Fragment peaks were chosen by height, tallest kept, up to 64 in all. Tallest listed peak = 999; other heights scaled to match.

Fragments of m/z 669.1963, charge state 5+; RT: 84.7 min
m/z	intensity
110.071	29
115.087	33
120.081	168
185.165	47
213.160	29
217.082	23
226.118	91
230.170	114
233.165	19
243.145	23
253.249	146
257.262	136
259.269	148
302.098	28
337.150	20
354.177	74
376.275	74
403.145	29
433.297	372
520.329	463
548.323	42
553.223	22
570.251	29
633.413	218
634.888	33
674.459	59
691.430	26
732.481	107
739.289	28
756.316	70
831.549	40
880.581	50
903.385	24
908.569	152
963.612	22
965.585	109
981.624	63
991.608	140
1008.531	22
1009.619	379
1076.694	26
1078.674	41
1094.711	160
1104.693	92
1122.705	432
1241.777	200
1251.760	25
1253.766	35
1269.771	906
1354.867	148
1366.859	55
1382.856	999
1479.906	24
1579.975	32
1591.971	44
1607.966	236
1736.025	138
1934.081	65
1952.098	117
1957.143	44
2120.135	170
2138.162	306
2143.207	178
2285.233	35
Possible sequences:
  (+229.16)-SK(+229.16)PHTIFLPQQTDADFILVVLSGK(+229.16) - 99%
Modified residues: a TMT 6/10/11-plex tag on the N-terminus, a TMT 6/10/11-plex tag on K2 and a TMT 6/10/11-plex tag on K24
Formula: C147[13C]12H256N33[15N]3O41
Matched intensity: 84%
Bond coverage: 18 of 23
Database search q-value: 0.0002
Precursor neutral mass: 3340.945 Da
Stretches of unproven order: S1-K2, P3-H4, T12-D13, A14-D15
Fragment annotation:
m/z 376.275: y1 +K(+229.16)
m/z 433.297: y2 +G
m/z 520.329: y3 +S
m/z 633.413: y4 +L
m/z 732.481: y5 +V
m/z 831.549: y6 +V
m/z 674.459: b2 +(+229.16)-SK(+229.16)
m/z 908.569: b4 +PH
m/z 1009.619: b5 +T
m/z 1122.705: b6 +I
m/z 1269.771: b7 +F
m/z 1382.856: b8 +L
m/z 1479.906: b9 +P
m/z 1607.966: b10 +Q
m/z 1736.025: b11 +Q
m/z 1952.098: b13 +TD
m/z 2138.162: b15 +AD
m/z 2285.233: b16 +F
m/z 991.608: b5-H2O
m/z 1104.693: b6-H2O
m/z 1251.760: b7-H2O
m/z 1934.081: b13-H2O
m/z 2120.135: b15-H2O
m/z 880.581: a4
m/z 981.624: a5
m/z 1094.711: a6
m/z 1241.777: a7
m/z 1354.867: a8
m/z 1579.975: a10
m/z 185.165: int. LV-CO
m/z 213.160: int. LV
m/z 217.082: int. TD
m/z 226.118: int. PQ
m/z 302.098: int. DAD
m/z 354.177: int. PQQ
m/z 403.145: int. TDAD
m/z 570.251: int. PQQTD
m/z 110.071: imm H
m/z 120.081: imm F
m/z 230.170: whole tag

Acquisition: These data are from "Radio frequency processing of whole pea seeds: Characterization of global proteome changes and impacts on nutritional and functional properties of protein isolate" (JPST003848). The biological material was derived from Lathyrus oleraceus subsp. oleraceus. Conditions of this sample: material: seed protein isolate. Proteolytic enzyme: trypsin. The spectra were recorded on Q Exactive.